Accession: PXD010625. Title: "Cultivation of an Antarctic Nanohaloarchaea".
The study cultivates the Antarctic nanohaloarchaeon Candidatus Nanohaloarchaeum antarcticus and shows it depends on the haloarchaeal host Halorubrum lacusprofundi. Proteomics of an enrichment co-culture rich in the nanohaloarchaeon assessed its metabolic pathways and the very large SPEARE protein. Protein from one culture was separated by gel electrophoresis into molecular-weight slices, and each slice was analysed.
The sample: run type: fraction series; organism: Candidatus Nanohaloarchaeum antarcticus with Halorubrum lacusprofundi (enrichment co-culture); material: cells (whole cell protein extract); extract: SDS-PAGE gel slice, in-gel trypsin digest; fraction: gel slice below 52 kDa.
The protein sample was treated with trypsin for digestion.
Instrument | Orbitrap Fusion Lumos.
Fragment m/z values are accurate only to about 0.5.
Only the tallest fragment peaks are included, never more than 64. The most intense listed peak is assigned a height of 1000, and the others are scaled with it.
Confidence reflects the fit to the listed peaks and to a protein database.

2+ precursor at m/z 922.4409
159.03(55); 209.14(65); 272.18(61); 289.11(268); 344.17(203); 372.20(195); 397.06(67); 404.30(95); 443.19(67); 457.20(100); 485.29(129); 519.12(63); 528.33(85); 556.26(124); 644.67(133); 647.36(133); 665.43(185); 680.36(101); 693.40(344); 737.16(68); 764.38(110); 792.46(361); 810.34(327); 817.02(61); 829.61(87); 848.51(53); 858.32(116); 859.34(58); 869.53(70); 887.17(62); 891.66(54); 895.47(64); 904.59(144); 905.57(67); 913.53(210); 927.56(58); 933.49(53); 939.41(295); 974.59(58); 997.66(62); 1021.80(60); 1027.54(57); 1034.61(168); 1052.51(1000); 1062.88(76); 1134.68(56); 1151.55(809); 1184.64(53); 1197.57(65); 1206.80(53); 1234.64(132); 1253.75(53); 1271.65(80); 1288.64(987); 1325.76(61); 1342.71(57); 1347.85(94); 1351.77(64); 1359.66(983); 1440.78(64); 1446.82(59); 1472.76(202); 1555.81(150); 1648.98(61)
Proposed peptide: VGGWVGHVLEQYDDNR
Confidence: tentative
Alternative assignments: VGGWGVHVLEQYDDNR [tentative]
Measured neutral mass: 1842.867 Da
Fragment annotation, assuming the first: [(1052.51, "y8"), (1288.64, "y10"), (1151.55, "y9"), (792.46, "b8"), (693.40, "b7"), (810.34, "y6"), (939.41, "y7"), (289.11, "y2"), (913.53, "precursor-H2O 2+"), (372.20, "a4"), (665.43, "a7"), (1034.61, "b10"), (1555.81, "b14"), (644.67, "y10 2+"), (556.26, "b6"), (764.38, "a8"), (404.30, "y3"), (528.33, "a6"), (1271.65, "y10-NH3"), (905.57, "b9"), (1440.78, "b13"), (519.12, "y4"), (272.18, "y2-NH3"), (1325.76, "b12"), (159.03, "imm W")]